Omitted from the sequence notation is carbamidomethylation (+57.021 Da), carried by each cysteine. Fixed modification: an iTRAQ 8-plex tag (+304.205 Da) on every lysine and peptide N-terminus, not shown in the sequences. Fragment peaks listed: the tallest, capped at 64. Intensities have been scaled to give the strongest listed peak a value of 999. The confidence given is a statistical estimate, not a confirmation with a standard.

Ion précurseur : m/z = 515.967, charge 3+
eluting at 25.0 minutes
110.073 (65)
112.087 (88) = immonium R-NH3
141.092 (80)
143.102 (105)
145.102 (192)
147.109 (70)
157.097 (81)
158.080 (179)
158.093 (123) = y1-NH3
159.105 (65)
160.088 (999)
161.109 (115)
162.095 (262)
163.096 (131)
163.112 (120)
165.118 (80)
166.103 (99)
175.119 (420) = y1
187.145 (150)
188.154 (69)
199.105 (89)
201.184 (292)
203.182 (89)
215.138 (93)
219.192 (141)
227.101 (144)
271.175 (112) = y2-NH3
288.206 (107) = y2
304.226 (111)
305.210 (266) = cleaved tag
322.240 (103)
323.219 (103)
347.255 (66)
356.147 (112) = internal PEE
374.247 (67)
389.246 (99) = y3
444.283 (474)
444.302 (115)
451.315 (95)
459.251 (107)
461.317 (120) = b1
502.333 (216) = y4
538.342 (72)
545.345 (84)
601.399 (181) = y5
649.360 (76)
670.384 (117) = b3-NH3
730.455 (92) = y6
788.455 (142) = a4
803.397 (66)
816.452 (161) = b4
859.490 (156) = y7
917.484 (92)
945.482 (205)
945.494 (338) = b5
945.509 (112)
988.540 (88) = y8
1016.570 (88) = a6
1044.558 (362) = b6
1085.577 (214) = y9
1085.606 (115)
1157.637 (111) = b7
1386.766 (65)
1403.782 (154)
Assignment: RPEEEVLTLR
Assignment confidence: near certain, 99%
Not ruled out: none close
Molecular formula: C60[13C]7H116N19[15N]O21 | Share of listed intensity explained: 38% | Backbone bonds with an ion: 9 of 9 | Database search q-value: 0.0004 | Protein: Eukaryotic translation initiation factor 5B (Eif5b, Q05D44) | Precursor neutral mass: 1544.879 Da

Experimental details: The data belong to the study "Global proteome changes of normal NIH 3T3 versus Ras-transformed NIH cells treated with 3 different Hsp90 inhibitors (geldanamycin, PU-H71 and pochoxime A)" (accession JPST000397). Sample origin: Mus musculus. Sample details: material: cultured fibroblast cells; time: 24 h treatment; medium: DMEM with 10% fetal bovine serum; mixed in run: normal NIH-3T3 and Ras-transformed NIH-3T3 cells treated with vehicle (DMSO), geldanamycin, PU-H71 or pochoxime A. Digestion of the proteins employed trypsin. Mass spectrometer: TripleTOF 5600.